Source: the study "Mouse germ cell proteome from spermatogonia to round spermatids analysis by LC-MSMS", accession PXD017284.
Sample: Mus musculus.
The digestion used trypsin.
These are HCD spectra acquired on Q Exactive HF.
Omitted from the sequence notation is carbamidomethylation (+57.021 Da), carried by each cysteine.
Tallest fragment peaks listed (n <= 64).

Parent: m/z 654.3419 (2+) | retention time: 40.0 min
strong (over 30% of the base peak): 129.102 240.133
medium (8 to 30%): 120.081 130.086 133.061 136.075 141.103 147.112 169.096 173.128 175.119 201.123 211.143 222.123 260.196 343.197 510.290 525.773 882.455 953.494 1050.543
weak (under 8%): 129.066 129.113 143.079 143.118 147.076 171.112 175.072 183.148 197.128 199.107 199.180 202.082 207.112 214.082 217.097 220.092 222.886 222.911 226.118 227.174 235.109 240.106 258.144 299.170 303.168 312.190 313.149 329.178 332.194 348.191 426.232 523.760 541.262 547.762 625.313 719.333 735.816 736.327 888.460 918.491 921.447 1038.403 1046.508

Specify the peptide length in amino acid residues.
12 residues long.

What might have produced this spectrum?
EKPAGSIDSYLK (confidence 0.99)

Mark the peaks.
129.102 = y1-H2O, 130.086 = y1-NH3, 136.075 = Y immonium, 147.112 = y1, 226.118 = internal PAG, 240.133 = b2-H2O, 258.144 = b2, 260.196 = y2, 313.149 = internal PAGS, 329.178 = internal AGSI, 426.232 = b4, 510.290 = y4, 525.773 = y10++, 541.262 = internal PAGSID, 625.313 = y5, 882.455 = y8, 953.494 = y9, 1050.543 = y10

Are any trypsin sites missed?
Zero missed sites.

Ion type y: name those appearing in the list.
y1, y2, y4, y5, y8, y9 and y10.

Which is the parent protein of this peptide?
Uncharacterized protein KIAA0513 (Kiaa0513, Q8R0A7), residues 203 to 214 (shared; other genes: 1).